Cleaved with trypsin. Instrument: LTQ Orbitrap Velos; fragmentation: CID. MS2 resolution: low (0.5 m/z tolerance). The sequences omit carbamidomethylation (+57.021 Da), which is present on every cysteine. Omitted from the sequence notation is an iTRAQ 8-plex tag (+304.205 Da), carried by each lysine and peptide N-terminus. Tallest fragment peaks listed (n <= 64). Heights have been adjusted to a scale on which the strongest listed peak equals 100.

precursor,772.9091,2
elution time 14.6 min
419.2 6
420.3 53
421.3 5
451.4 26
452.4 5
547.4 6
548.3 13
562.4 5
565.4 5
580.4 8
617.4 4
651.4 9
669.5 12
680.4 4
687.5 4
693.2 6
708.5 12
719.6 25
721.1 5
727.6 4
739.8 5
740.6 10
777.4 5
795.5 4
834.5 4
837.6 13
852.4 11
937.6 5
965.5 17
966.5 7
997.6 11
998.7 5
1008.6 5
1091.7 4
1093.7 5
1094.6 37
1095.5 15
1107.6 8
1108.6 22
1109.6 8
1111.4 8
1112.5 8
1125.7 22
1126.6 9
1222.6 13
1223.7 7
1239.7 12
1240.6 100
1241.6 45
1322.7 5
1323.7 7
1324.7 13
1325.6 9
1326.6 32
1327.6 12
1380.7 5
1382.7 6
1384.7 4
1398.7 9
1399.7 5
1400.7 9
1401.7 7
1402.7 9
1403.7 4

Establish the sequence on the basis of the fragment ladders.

The uncharged mass of the precursor at m/z 772.9091 (2+) is 1543.804 Da.

y series, C-terminal end first, starting from the mass of water plus a proton (19.018):
y1 451.4: +432.4 = K(+304.21)
y2 580.4: +129.0 = E
y ion 837.6: +257.2 = a gap that may be A + W, or C(+57.02) + P, or E + Q, or R + T (this step gives no order)
y ion 997.6: +160.0 = C(+57.02)
y ion 1125.7: +128.1 = Q
MH+ minus the last y ion: 419.1 = D with the terminal +304.21

From a start of one proton (1.007), the b ions read from the N-terminal end:
b1 420.3: +419.3 = D with the terminal +304.21
b2 548.3: +128.0 = Q
b3 708.5: +160.2 = C(+57.02)
b4 795.5: +87.0 = S
b5 852.4: +56.9 = G
b6 965.5: +113.1 = L/I
b7 1094.6: +129.1 = E
The last b ion falls 432.2 short of MH+ minus water, which corresponds to K(+304.21)

The match is the peptide DQCSGLEK. Its calculated mass is 1543.813 Da. The masses do not tell L from I, so that choice is not read from the ladders.

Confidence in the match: 99%
Fragment assignments: 419.2 [y5++], 420.3 [b1+], 421.3 [b1+ isotope], 451.4 [y1+], 452.4 [y1+ isotope], 548.3 [b2+], 562.4 [y2-H2O+], 580.4 [y2+], 680.4 [a3+], 708.5 [b3+], 777.4 [b4-H2O+], 795.5 [b4+], 834.5 [b5-H2O+], 837.6 [y5+], 852.4 [b5+], 937.6 [a6+], 965.5 [b6+], 966.5 [b6+ isotope], 997.6 [y6+], 998.7 [y6+ isotope], 1094.6 [b7+], 1095.5 [b7+ isotope], 1107.6 [y7-H2O+], 1108.6 [y7-NH3+], 1109.6 [y7-NH3+ isotope], 1125.7 [y7+], 1126.6 [y7+ isotope]